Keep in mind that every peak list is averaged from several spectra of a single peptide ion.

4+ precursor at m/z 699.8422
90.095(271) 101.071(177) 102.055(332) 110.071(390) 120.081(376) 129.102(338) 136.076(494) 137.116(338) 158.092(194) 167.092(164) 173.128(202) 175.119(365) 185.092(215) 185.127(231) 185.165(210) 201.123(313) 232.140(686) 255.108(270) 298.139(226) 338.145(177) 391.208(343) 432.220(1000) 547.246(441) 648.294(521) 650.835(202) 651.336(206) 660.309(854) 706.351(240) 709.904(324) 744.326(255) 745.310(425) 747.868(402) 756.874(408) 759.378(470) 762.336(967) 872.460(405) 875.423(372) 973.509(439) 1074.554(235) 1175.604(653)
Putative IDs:
- AYRPGDVLTTM[Oxidation]SGQTVEVLNTDAEGR, probability 99%
Modified residues: oxidation on M11
Monoisotopic mass: 2795.3396 Da
Matched intensity: 63%
Bond coverage: 13 of 25
Protein's organism: Escherichia coli
Residues whose order the peaks leave open: A1-R3, P4-D6, M11-V18, A23-E24
Fragment matches:
175.119	y1
232.140	y2
432.220	y4
547.246	y5
648.294	y6
762.336	y7
875.423	y8
391.208	b3
660.309	b6
759.378	b7
872.460	b8
973.509	b9
1074.554	b10
158.092	y1-NH3
744.326	y7-H2O
745.310	y7-NH3
173.128	internal-TV-CO
201.123	internal-TV
101.071	imm. Q
102.055	imm. E
136.076	imm. Y

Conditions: Taxonomy: Escherichia coli. How were the ions fragmented? By HCD.